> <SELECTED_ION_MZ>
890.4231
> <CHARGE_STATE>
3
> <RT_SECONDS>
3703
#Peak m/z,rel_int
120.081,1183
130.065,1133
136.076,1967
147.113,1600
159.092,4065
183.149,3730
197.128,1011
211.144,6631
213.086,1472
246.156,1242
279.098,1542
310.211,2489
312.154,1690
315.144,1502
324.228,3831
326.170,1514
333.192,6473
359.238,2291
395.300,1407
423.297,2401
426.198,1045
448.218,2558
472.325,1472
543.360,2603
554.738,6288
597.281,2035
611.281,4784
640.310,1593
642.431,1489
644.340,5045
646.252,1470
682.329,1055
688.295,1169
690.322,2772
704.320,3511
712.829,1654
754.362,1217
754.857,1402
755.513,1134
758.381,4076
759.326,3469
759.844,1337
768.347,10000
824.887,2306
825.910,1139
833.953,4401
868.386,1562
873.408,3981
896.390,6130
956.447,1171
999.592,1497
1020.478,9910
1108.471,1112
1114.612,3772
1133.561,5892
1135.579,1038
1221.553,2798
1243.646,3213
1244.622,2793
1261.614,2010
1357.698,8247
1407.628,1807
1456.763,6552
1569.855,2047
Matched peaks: y1 +K at 147.11; y2 +W at 333.19; y3 +D at 448.22; y5 +PV at 644.34; y6 +N at 758.38; y7 +D at 873.41; y8 +F at 1020.48; y9 +I at 1133.56; y10 +Q at 1261.61; b2 +YD at 279.10; b5 +TEH at 646.25; b6 +L at 759.33; b7 +H at 896.39; b9 +PD at 1108.47; b9(2+) at 554.74; b10 +L at 1221.55; b10(2+) at 611.28; b11 +W at 1407.63; b11(2+) at 704.32; b12(2+) +Q at 768.35; b13(2+) +I at 824.89; int(PV) at 197.13; int(PD) at 213.09; int(PVD) at 312.15; int(WQ) at 315.14; int(PDL) at 326.17; int(DNPV) at 426.20; int(PDLWQ) at 640.31; imm(F) at 120.08; imm(Y) at 136.08; imm(W) at 159.09
Leading candidate: YDTEHLHPDLWQIFDNPVDWK picked at isotope +1
Probability correct: 90%
Mods: none; Calculated monoisotopic mass: 2667.2394 Da; Matched intensity: 56%; Bonds covered: 15 of 20; Source protein: Multifunctional procollagen lysine hydroxylase and glycosyltransferase LH3 (PLOD3, O60568); Location: 521-541; Taxon: Homo sapiens

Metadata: Source species: Homo sapiens. Peptides were produced with trypsin as the protease. Fragmentation by HCD.